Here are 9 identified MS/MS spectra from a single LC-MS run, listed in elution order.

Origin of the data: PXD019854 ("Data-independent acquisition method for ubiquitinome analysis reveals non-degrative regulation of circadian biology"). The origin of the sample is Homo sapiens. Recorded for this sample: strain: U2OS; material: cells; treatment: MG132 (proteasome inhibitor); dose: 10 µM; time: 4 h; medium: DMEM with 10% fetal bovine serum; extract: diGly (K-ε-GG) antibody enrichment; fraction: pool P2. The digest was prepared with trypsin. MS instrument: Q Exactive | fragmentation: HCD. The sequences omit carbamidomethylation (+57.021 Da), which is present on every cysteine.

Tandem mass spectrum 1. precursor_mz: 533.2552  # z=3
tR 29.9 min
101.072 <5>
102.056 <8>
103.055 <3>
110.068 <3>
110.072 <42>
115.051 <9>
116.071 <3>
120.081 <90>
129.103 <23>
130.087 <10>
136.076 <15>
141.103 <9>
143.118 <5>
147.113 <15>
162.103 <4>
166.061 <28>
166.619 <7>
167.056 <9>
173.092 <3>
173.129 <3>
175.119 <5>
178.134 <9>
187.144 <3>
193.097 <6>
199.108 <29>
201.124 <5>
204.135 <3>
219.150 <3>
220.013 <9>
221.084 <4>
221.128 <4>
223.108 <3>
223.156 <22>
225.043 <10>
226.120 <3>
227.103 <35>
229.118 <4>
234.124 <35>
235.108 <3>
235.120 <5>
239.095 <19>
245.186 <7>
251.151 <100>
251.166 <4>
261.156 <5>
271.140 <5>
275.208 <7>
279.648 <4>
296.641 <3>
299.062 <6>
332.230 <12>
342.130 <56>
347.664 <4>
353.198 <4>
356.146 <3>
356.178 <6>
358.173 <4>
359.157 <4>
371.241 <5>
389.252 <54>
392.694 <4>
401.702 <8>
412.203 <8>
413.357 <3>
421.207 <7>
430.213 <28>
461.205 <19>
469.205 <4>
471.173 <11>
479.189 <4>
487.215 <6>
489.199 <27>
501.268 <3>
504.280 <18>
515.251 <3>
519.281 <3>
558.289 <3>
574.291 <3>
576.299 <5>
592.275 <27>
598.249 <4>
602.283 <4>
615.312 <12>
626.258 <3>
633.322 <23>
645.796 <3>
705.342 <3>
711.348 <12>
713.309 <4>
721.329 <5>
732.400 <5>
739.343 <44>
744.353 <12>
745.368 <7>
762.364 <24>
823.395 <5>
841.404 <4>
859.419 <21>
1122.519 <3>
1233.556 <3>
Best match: LHPEDFPEEDK[+114.0429]K
Confidence: 0.99
Not ruled out: none in contention
Peak labels:
102.06 → imm(E)
110.07 → imm(H)
120.08 → imm(F)
129.10 → y1-H2O
130.09 → y1-NH3
147.11 → y1
199.11 → internal PE-CO
223.16 → a2
227.10 → internal PE
235.12 → internal HP
251.15 → b2
296.64 → b5^2+
342.13 → internal PED
356.15 → internal PEE
358.17 → internal DK[+114.0429]
371.24 → y2-H2O
389.25 → y2
421.21 → y6-H2O^2+
430.21 → y6^2+
469.21 → internal EDK[+114.0429]-H2O
471.17 → internal PEED
479.19 → internal HPED
487.22 → internal EDK[+114.0429]
489.20 → internal PEDF
504.28 → y3
592.28 → b5
615.31 → y4-H2O
633.32 → y4
711.35 → a6
713.31 → internal PEEDK[+114.0429]
721.33 → b6-H2O
739.34 → b6
744.35 → y5-H2O
762.36 → y5
841.40 → y6-H2O
859.42 → y6

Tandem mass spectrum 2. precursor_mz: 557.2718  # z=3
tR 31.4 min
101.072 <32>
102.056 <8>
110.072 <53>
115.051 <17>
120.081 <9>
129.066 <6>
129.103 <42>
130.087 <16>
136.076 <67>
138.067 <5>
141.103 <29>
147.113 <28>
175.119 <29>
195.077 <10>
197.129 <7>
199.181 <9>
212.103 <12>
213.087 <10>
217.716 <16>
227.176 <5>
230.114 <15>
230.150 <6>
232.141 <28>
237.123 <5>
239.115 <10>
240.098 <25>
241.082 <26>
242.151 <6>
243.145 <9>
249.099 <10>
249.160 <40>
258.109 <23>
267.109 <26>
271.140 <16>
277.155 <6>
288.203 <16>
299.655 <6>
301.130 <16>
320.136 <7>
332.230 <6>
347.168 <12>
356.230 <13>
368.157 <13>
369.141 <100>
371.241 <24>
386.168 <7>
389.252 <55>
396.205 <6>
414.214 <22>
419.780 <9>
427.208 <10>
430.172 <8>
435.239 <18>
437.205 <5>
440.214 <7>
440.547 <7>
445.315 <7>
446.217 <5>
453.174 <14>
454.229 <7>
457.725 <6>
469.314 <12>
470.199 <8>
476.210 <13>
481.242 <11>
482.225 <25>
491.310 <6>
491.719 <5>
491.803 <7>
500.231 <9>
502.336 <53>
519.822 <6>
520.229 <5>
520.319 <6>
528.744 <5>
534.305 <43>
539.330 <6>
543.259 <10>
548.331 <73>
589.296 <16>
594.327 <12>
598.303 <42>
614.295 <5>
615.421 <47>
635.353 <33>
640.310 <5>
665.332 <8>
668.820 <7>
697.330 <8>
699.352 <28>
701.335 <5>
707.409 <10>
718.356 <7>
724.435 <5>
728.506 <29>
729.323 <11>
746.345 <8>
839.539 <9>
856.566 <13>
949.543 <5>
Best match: LYHEADK[+114.0429]TYM[+15.9949]LR
Confidence: 0.99
Not ruled out: none in contention
Peak labels:
102.06 → imm(E)
110.07 → imm(H)
136.08 → imm(Y)
175.12 → y1
249.16 → a2
277.16 → b2
288.20 → y2
299.66 → y4^2+
371.24 → y3-CH4SO
396.21 → b3-H2O
414.21 → b3
430.17 → internal YHE
435.24 → y3
453.17 → internal HEAD
534.31 → y4-CH4SO
543.26 → b4
598.30 → y4
614.30 → b5
635.35 → y5-CH4SO
665.33 → y10-CH4SO^2+
697.33 → y10^2+
699.35 → y5
729.32 → b6

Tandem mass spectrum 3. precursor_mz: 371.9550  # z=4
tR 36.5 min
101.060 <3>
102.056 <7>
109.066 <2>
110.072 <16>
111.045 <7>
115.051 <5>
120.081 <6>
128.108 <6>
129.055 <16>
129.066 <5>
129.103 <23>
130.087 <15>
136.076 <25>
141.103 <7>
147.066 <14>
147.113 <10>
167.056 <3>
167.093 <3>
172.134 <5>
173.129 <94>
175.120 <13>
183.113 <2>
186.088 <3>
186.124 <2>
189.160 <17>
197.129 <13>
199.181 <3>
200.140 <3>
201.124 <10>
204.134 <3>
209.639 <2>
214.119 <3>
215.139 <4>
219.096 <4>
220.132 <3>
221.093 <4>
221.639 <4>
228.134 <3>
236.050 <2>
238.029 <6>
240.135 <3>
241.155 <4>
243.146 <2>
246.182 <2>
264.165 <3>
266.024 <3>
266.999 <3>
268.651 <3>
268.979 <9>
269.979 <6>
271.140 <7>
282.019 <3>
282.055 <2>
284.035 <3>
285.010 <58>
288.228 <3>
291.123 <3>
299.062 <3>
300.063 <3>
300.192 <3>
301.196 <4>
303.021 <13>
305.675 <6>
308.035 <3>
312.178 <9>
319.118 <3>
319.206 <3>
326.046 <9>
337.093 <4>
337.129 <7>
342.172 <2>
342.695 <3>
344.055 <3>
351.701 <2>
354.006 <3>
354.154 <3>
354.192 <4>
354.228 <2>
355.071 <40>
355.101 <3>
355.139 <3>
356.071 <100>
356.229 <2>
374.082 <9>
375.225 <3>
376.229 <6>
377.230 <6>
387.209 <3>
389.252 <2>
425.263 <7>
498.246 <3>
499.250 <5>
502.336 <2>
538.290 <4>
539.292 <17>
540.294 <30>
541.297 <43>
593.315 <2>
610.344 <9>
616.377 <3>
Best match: LK[+114.0429]INEYGQIHR
Confidence: 0.90
Not ruled out: none in contention
Peak labels:
102.06 → imm(E)
110.07 → imm(H)
136.08 → imm(Y)
175.12 → y1
268.65 → y4-NH3^2+
305.68 → y5^2+
312.18 → y2
356.23 → b2
387.21 → y6^2+
425.26 → y3
593.32 → y5-NH3
610.34 → y5

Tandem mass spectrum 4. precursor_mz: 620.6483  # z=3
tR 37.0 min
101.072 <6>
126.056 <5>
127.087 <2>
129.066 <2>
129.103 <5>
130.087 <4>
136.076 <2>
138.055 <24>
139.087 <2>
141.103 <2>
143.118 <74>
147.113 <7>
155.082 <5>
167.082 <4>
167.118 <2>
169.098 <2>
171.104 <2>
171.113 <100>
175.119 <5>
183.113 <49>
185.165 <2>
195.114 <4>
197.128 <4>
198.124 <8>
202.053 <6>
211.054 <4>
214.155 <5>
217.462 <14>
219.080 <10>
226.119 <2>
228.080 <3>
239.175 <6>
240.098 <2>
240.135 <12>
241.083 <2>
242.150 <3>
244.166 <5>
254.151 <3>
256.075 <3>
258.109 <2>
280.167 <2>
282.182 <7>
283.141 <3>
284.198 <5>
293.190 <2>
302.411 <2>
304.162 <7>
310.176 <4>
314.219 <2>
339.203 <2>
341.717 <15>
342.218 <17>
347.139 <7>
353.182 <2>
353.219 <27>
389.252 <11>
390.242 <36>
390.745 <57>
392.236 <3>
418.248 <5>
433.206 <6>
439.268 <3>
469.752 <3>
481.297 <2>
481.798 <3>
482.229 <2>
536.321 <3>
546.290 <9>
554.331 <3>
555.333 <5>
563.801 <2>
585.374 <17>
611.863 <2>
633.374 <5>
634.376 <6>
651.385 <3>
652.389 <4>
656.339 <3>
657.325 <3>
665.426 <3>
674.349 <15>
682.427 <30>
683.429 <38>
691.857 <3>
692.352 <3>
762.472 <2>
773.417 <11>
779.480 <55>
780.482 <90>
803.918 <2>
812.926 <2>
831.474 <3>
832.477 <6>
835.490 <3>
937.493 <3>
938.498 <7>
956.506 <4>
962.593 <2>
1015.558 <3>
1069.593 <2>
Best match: AM[+15.9949]QIQEQK[+114.0429]VQLEER
Confidence: 0.90
Not ruled out: none in contention
Peak labels:
101.07 → imm(Q)
155.08 → b2-CH4SO
175.12 → y1
219.08 → b2
283.14 → b3-CH4SO
304.16 → y2
347.14 → b3
433.21 → y3
546.29 → y4
563.80 → y8-NH3^2+
656.34 → y5-H2O
657.33 → y5-NH3
674.35 → y5
691.86 → y10-H2O^2+
692.35 → y10-NH3^2+
773.42 → y6
812.93 → y12-NH3^2+
1015.56 → y7

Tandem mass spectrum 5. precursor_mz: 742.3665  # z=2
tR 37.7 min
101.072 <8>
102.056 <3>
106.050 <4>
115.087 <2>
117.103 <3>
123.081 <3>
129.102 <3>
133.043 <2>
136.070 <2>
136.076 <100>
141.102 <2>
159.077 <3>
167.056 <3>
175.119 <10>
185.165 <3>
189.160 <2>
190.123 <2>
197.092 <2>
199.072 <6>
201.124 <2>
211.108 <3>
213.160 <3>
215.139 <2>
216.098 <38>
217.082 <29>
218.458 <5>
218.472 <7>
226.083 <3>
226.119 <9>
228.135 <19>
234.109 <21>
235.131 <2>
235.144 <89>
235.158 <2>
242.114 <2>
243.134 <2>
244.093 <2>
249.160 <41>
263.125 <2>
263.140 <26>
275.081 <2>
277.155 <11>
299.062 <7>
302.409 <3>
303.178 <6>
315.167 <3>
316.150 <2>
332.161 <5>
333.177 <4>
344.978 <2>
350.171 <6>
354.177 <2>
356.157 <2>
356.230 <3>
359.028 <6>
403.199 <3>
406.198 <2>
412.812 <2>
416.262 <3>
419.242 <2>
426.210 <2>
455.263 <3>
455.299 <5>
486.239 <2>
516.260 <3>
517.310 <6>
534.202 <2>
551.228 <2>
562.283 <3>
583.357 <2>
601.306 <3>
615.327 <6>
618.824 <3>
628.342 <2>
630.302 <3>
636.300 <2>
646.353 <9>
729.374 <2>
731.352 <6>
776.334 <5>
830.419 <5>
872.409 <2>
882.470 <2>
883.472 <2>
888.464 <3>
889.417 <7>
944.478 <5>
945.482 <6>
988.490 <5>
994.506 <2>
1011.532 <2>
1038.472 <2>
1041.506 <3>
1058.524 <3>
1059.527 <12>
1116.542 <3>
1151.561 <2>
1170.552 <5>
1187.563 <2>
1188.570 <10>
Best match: YVSATNCK[+114.0429]IVQS
Confidence: 0.99
Not ruled out: none in contention
Peak labels:
101.07 → imm(Q)
106.05 → y1
133.04 → imm(C(cam))
136.08 → imm(Y)
159.08 → internal SA
185.17 → internal IV-CO
213.16 → internal IV
216.10 → y2-H2O
217.08 → y2-NH3
228.14 → internal VQ
234.11 → y2
235.14 → a2
263.14 → b2
275.08 → internal NC
315.17 → y3-H2O
316.15 → y3-NH3
332.16 → b3-H2O
333.18 → y3
350.17 → b3
356.23 → internal K[+114.0429]I
403.20 → b4-H2O
455.30 → internal K[+114.0429]IV
516.26 → internal CK[+114.0429]I
583.36 → internal K[+114.0429]IVQ
615.33 → internal CK[+114.0429]IV
630.30 → internal NCK[+114.0429]I
636.30 → b6
830.42 → y6-H2O
944.48 → y7-H2O
1038.47 → b8
1116.54 → y9-H2O
1151.56 → b9

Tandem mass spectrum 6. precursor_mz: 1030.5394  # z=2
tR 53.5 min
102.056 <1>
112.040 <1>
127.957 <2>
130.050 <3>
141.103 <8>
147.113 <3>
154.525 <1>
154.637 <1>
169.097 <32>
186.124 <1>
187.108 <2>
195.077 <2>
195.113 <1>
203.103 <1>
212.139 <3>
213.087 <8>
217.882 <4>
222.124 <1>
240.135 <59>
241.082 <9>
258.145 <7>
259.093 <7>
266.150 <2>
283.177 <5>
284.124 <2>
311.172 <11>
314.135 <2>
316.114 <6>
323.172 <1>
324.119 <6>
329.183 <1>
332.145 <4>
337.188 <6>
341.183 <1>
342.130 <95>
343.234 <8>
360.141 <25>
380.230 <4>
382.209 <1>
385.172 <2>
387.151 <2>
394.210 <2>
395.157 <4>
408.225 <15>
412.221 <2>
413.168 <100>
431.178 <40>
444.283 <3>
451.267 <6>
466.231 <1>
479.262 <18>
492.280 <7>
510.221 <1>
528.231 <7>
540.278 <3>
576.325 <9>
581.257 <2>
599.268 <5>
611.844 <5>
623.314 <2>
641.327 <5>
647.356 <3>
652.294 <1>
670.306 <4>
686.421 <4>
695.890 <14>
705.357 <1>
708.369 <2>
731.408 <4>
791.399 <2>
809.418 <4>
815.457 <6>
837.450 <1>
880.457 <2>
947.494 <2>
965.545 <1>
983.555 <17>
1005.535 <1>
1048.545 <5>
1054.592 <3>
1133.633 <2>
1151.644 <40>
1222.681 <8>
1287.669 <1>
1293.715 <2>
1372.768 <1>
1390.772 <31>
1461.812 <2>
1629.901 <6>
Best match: [+42.0106]-SETAPAAPAAPAPAEK[+114.0429]TPVK
Confidence: 0.99
Not ruled out: none in contention
Peak labels:
102.06 → a1
130.05 → b1
141.10 → internal AP-CO
147.11 → y1
169.10 → internal AP
240.14 → internal APA
241.08 → b2-H2O
259.09 → b2
266.15 → internal PAP
311.17 → internal APAA
332.15 → a3
337.19 → internal PAAP
341.18 → internal TAPA
342.13 → b3-H2O
343.23 → y3
360.14 → b3
408.23 → internal PAAPA
413.17 → b4-H2O
431.18 → b4
444.28 → y4
466.23 → internal PAPAE
479.26 → internal PAAPAA
510.22 → b5-H2O
528.23 → b5
540.28 → internal PAEK[+114.0429]
576.33 → y10^2+
581.26 → b6-H2O
599.27 → b6
611.84 → y11^2+
641.33 → internal PAEK[+114.0429]T
652.29 → b7-H2O
670.31 → b7
686.42 → y5
695.89 → y13^2+
708.37 → internal PAPAEK[+114.0429]
731.41 → y14^2+
815.46 → y6
965.55 → y8-H2O
983.56 → y8
1054.59 → y9
1133.63 → y10-H2O
1151.64 → y10
1222.68 → y11
1293.72 → y12
1372.77 → y13-H2O
1390.77 → y13
1461.81 → y14
1629.90 → y16

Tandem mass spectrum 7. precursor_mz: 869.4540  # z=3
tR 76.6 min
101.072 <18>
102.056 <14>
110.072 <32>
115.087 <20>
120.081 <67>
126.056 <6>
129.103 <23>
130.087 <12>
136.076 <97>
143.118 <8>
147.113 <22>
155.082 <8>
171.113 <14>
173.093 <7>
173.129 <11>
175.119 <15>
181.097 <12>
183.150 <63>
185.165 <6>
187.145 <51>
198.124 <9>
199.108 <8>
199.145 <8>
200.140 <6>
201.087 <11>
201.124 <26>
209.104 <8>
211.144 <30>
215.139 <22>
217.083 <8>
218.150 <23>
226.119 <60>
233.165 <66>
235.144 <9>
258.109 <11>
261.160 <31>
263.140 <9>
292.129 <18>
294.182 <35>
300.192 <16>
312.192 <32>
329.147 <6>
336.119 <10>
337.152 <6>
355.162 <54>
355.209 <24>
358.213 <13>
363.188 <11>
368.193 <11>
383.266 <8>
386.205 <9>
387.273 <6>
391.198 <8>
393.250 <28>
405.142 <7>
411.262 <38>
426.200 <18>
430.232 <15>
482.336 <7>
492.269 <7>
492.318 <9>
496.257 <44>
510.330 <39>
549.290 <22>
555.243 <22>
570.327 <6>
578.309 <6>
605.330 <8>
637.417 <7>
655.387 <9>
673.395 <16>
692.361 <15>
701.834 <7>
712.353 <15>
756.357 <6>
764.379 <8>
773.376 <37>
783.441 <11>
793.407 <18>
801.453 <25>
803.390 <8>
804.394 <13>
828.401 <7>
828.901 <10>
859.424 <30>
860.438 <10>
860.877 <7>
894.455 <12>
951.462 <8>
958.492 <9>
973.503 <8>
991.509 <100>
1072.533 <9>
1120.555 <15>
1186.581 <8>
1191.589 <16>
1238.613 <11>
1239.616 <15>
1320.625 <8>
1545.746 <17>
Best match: LFPITVVYQPQEAEPTTSK[+114.0429]SEK
Confidence: 0.99
Not ruled out: none in contention
Peak labels:
101.07 → imm(Q)
102.06 → imm(E)
120.08 → imm(F)
129.10 → y1-H2O
130.09 → y1-NH3
136.08 → imm(Y)
147.11 → y1
173.09 → y3-H2O^2+
233.17 → a2
261.16 → b2
294.18 → internal PIT-H2O
300.19 → internal TVV
312.19 → internal PIT
329.15 → internal QEA
337.15 → internal PQE-H2O
355.16 → internal PQE
358.21 → b3
363.19 → y3
391.20 → internal VYQ
411.26 → internal PITV
426.20 → internal PQEA
496.26 → y8^2+
510.33 → internal PITVV
555.24 → internal PQEAE
605.33 → y4
673.40 → internal PITVVY
692.36 → y5
773.38 → y13^2+
793.41 → y6
828.40 → y14-H2O^2+
828.90 → y14-H2O^2+ 13C
894.46 → y7
973.50 → y8-H2O
991.51 → y8
1120.56 → y9
1191.59 → y10
1238.61 → y21-NH3^2+
1320.63 → y11
1545.75 → y13

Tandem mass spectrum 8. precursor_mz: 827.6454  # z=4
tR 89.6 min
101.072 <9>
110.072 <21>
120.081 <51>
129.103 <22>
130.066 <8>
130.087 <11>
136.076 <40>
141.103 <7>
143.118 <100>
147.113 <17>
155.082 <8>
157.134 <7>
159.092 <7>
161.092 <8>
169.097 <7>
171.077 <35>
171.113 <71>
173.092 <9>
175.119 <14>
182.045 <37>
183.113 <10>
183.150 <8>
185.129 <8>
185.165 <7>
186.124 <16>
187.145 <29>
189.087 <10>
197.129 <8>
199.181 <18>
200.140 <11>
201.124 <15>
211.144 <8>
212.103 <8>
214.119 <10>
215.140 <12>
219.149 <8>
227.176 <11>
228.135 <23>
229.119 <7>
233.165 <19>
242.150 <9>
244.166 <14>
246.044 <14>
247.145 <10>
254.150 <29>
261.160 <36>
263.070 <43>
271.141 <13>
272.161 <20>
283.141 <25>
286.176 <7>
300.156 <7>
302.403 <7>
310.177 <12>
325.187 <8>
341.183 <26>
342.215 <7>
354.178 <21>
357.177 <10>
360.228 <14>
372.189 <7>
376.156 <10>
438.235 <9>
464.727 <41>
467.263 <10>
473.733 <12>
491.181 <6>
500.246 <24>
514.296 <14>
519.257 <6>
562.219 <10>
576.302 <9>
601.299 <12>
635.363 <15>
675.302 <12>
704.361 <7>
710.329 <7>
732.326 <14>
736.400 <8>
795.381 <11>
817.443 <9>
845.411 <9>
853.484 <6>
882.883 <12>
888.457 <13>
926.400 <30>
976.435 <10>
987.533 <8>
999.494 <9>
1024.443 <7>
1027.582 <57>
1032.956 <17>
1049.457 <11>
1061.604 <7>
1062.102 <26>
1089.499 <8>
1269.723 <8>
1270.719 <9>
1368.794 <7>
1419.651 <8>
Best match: DM[+15.9949]LDALGITALINVSANCPNHFEGHYQYK
Confidence: 0.99
Not ruled out: none in contention
Peak labels:
101.07 → imm(Q)
110.07 → imm(H)
120.08 → imm(F)
129.10 → y1-H2O
130.09 → y1-NH3
136.08 → imm(Y)
147.11 → y1
242.15 → internal ALG
254.15 → internal GIT-H2O
263.07 → b2
272.16 → internal GIT
286.18 → internal ITA
300.16 → internal LDA
310.18 → y2
357.18 → internal DALG
372.19 → internal NVSA
376.16 → b3
438.24 → y3
491.18 → b4
562.22 → b5
601.30 → y4
675.30 → b6
710.33 → y11^2+
732.33 → b7
795.38 → y6
845.41 → b8
882.88 → y14^2+
926.40 → y15^2+
999.49 → b10-H2O
1024.44 → y17-NH3^2+
1032.96 → y17^2+
1089.50 → y18^2+
1419.65 → y11

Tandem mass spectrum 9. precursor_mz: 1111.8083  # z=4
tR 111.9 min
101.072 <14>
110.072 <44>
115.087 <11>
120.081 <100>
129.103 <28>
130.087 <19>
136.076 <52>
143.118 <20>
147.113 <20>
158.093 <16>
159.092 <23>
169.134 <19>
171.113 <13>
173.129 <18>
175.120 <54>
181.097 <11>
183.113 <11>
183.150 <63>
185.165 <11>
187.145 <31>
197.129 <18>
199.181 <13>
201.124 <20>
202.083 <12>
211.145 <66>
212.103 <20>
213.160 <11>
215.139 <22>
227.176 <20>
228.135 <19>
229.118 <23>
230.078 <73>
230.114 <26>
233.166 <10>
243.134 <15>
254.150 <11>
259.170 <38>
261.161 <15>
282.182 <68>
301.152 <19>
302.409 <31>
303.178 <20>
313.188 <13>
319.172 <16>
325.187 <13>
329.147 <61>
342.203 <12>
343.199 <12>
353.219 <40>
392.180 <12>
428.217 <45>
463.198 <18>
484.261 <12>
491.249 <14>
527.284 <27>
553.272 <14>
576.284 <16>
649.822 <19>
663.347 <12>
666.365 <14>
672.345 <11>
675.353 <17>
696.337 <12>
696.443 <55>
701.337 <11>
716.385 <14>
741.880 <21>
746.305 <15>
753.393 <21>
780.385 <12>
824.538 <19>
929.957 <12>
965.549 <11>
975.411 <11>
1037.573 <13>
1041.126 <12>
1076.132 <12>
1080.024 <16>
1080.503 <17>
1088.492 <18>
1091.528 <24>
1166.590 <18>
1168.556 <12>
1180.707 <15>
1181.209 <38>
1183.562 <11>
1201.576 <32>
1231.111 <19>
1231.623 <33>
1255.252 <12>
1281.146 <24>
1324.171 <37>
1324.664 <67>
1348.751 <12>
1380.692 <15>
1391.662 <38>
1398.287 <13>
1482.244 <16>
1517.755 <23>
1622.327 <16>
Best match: AASLDCEDLLLPIAAMLSVENVFIRPVDPEYQK[+114.0429]EAEQR
Confidence: 0.90
Not ruled out: none in contention
Peak labels:
101.07 → imm(Q)
115.09 → a2
120.08 → imm(F)
136.08 → imm(Y)
158.09 → y1-NH3
175.12 → y1
212.10 → b3-H2O
230.11 → b3
282.18 → internal PIA
303.18 → y2
325.19 → b4-H2O
329.15 → internal AEQ
342.20 → internal DLL
343.20 → b4
353.22 → internal PIAA
484.26 → internal PIAAM
696.34 → y10^2+
929.96 → y14^2+
975.41 → b9
1088.49 → b10
1166.59 → y18^2+
1183.56 → b11-H2O
1201.58 → b11
1231.11 → y19^2+
1231.62 → y19^2+ 13C
1324.17 → y21^2+
1324.66 → y21^2+ 13C
1380.69 → y22^2+
1391.66 → y10
1622.33 → y27^2+